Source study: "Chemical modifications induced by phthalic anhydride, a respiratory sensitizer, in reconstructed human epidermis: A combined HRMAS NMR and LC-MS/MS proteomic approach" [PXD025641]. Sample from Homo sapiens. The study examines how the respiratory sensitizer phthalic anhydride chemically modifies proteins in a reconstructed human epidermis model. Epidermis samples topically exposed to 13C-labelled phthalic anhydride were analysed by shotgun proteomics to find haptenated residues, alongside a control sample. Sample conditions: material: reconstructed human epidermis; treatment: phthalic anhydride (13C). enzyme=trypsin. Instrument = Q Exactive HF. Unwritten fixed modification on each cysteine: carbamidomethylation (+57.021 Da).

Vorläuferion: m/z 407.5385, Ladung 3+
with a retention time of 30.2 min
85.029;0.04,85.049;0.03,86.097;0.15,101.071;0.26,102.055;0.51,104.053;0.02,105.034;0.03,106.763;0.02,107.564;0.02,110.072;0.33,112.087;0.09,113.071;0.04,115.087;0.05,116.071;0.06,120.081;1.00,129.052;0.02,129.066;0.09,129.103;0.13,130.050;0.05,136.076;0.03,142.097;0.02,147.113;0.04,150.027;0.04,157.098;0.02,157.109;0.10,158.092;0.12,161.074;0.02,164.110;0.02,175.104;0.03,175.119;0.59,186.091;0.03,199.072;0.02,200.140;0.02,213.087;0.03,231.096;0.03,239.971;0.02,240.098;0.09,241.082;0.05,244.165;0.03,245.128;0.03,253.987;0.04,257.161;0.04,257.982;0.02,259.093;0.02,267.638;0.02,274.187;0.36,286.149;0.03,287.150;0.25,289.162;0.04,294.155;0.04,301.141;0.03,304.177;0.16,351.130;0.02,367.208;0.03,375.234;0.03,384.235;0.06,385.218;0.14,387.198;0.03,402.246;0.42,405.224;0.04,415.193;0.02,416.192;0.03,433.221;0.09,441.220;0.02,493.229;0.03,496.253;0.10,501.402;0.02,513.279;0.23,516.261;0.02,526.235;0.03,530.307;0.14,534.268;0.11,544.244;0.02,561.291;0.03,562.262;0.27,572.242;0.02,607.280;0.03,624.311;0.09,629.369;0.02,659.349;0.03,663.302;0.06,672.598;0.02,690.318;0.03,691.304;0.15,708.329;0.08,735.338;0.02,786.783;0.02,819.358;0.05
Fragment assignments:
175.119: y1
274.187: y2
402.246: y3
530.307: y4
659.349: y5
304.177: b2
433.221: b3
562.262: b4
691.304: b5
819.358: b6
157.109: y1-H2O
158.092: y1-NH3
257.161: y2-NH3
384.235: y3-H2O
385.218: y3-NH3
513.279: y4-NH3
287.150: b2-NH3
416.192: b3-NH3
405.224: a3
534.268: a4
231.096: internal-EE-CO
241.082: internal-EE-H2O
259.093: internal-EE
286.149: internal-RE
415.193: internal-REE
101.071: Imm-Q
102.055: Imm-E
112.087: Imm-R-NH3
120.081: Imm-F
Shortlist:
* FREEEQQVR (99%)
PTMs: none | Chemical formula: C51H81N17O18 | Calculated monoisotopic mass: 1219.5945 Da | Precursor error: -0.7 ppm | Bonds covered: 7 of 8 | Observed mass: 1219.594 Da | Order not fixed by the main ion series: F1-R2